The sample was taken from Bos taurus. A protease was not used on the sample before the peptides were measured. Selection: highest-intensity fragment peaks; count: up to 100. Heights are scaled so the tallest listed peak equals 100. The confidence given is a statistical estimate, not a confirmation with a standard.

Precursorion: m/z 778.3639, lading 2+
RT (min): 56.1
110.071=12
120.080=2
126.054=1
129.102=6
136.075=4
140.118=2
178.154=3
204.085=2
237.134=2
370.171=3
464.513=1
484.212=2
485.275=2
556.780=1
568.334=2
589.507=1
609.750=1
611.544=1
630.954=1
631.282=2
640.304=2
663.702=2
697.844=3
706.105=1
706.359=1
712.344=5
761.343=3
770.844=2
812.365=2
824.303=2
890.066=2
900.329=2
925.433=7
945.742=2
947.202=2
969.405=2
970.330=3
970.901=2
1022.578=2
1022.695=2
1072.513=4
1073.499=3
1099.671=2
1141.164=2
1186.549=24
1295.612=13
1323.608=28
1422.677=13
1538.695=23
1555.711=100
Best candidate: ERDTFYIFNHVD
Assignment confidence: 99%
Modifications: none
Elemental formula: C71H98N18O22
Monoisotopic mass: 1554.7103 Da
Error: +1.9 ppm
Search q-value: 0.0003
Source protein: Transmembrane 9 superfamily member (TM9SF2, A0AAA9SD81)
Taxon: Bos taurus
Precursor neutral mass: 1554.713 Da
Labelled peaks: 370.171 y(3), 484.212 y(4), 631.282 y(5), 925.433 b(7), 1072.513 b(8), 1186.549 b(9), 1323.608 b(10), 1422.677 b(11), 1295.612 a(10), 1555.711 precursor, 110.071 immonium H, 120.080 immonium F, 136.075 immonium Y